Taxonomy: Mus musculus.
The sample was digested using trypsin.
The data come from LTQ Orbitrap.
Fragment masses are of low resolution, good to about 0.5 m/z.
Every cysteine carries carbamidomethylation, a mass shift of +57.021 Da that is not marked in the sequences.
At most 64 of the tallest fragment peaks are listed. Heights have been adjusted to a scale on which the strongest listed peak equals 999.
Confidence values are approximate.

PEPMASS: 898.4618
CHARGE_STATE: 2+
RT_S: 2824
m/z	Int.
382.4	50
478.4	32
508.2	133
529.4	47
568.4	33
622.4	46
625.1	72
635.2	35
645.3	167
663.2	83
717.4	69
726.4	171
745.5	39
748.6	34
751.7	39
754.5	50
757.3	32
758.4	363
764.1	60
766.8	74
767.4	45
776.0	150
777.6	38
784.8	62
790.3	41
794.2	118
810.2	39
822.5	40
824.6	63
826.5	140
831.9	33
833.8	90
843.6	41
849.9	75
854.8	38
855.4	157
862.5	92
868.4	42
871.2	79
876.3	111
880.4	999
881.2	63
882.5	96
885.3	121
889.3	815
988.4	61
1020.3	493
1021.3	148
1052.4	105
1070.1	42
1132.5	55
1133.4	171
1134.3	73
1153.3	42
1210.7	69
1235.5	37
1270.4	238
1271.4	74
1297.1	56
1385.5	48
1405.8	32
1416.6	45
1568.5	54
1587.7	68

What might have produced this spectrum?
1. EK(+6.02)FDHIMYTGSTAVGK(+6.02): confident

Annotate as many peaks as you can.
b4-H2O 508.2, y7 625.1, a5 635.2, b5-H2O 645.3, b5 663.2, y8 726.4, y14++ 766.8, y15++ 833.8, y10 1020.3, y10 isotope 1021.3, b8-H2O 1052.4, y11 1133.4, y11 isotope 1134.3, b9-H2O 1153.3, y12 1270.4, y12 isotope 1271.4, y13 1385.5, b12 1416.6, b14-H2O 1568.5

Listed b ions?
b5 and b12.

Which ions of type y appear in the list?
y7, y8, y10, y11, y12, y13, y14 and y15.

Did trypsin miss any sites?
None.